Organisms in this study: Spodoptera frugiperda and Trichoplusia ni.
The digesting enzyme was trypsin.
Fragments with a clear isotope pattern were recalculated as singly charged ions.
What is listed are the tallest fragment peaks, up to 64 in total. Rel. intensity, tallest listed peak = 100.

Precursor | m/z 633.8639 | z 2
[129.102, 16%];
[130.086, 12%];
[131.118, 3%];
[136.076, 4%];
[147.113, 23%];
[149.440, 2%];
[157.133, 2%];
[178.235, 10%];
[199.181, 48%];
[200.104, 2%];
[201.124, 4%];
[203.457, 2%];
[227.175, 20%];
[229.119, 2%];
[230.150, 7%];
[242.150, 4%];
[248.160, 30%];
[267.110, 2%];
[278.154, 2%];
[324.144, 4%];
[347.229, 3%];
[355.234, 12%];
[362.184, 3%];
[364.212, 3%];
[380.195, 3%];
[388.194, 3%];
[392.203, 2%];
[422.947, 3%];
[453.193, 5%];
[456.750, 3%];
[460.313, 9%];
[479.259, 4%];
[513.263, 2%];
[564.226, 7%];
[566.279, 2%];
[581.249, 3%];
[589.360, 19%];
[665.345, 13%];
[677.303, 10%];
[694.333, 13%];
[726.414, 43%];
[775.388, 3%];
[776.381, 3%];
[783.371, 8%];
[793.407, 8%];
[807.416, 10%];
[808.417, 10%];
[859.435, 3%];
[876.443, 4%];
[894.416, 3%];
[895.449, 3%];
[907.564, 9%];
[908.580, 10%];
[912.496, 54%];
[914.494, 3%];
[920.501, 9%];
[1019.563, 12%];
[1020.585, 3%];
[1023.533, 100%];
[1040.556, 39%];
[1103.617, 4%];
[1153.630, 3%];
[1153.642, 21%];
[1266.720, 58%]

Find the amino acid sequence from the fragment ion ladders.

Precursor neutral mass is 1265.713 Da (m/z 633.8639, charge state 2+).

For the y series, read from the C-terminus and start from water plus a proton (19.018):
y1 147.113: +128.095 = K
y2 248.160: +101.047 = T
y3 347.229: +99.069 = V
y4 460.313: +113.084 = L/I
y5 589.360: +129.047 = E
y6 726.414: +137.054 = H
y7 912.496: +186.082 = W
y8 1040.556: +128.060 = Q
y9 1153.642: +113.086 = L/I
Subtract the last y ion from the whole peptide (MH+): 113.08 = L/I

In the b series, reading runs from the N-terminus and begins at a proton (1.007):
b2 227.175: +226.168 = a mass that would fit L/I + L/I
b3 355.234: +128.059 = Q
b? 807.416: +452.182 = a gap, left open
b? 920.501: +113.085 = L/I
b? 1019.563: +99.062 = V
From the final b ion to the whole peptide (MH+ minus water): 229.15 = possibly K + T

The peptide LLQWHELVTK is the match, with a theoretical mass of 1265.713 Da. These steps cannot tell L from I.

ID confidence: 99%
Annotated peaks: y1 147.113 | y2 248.160 | y3 347.229 | y4 460.313 | y5 589.360 | y6 726.414 | y7 912.496 | y7++ 456.750 | y8 1040.556 | y9 1153.642 | b2 227.175 | b3 355.234 | b6 807.416 | b7 920.501 | b8 1019.563 | y1-H2O 129.102 | y1-NH3 130.086 | y2-H2O 230.150 | y8-NH3 1023.533 | a2 199.181 | prec 1266.720 | VT internal 201.124 | LQ internal 242.150 | HE internal 267.110 | WH internal 324.144 | HEL-H2O internal 362.184 | HEL internal 380.195 | HELV internal 479.259 | QWHE internal 581.249 | b6 isotope 808.417